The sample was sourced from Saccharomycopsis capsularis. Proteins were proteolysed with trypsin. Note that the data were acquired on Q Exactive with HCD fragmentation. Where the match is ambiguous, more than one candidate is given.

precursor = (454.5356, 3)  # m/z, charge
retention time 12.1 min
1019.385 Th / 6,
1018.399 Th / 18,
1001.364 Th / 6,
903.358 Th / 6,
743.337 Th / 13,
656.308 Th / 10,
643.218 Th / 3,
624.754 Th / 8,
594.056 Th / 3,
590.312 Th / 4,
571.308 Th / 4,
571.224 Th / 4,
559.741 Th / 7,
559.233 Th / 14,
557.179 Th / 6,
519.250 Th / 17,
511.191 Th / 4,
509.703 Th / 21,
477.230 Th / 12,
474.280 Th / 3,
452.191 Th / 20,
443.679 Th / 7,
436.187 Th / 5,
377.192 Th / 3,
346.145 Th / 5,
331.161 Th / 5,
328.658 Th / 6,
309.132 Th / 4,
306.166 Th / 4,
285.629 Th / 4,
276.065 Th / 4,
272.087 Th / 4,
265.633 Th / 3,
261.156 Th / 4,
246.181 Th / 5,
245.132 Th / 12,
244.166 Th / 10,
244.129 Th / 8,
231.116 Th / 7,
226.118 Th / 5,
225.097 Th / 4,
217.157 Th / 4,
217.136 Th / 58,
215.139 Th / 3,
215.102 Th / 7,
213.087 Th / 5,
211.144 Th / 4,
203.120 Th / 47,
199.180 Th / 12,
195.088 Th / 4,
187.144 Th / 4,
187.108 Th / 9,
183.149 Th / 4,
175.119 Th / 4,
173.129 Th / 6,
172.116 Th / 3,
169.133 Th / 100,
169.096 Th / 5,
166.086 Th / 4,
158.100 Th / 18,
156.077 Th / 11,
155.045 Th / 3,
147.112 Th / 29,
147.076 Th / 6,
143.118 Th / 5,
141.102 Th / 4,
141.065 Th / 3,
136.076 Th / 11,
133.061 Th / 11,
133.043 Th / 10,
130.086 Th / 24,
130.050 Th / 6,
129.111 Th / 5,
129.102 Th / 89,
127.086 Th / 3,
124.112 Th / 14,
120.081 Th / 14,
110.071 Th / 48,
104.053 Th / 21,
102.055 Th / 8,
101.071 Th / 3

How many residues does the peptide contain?
A total of 12 residues.

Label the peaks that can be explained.
  104.053 Imm-M
  110.071 Imm-H
  129.102 y_1-H2O
  130.086 y_1-NH3
  133.043 Imm-C(cam)
  147.112 y_1
  166.086 y_3-NH3^2
  217.136 a_2
  244.129 y_2-NH3
  245.132 b_2
  261.156 y_2
  309.132 internal-HGN
  328.658 y_6^2
  331.161 y_3-NH3
  346.145 internal-MVD
  443.679 y_8-NH3^2
  452.191 y_8^2
  509.703 y_9^2
  519.250 y_5
  559.233 y_10^2
  624.754 y_11^2
  656.308 y_6
  743.337 y_7
  903.358 y_8
  1001.364 y_9-NH3
  1018.399 y_9

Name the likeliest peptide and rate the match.
  LMVDC(cam)SHGNSNK [0.99]

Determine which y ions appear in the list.
y1, y2, y5, y6, y7, y8, y9, y10 and y11.

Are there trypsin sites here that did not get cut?
None were missed.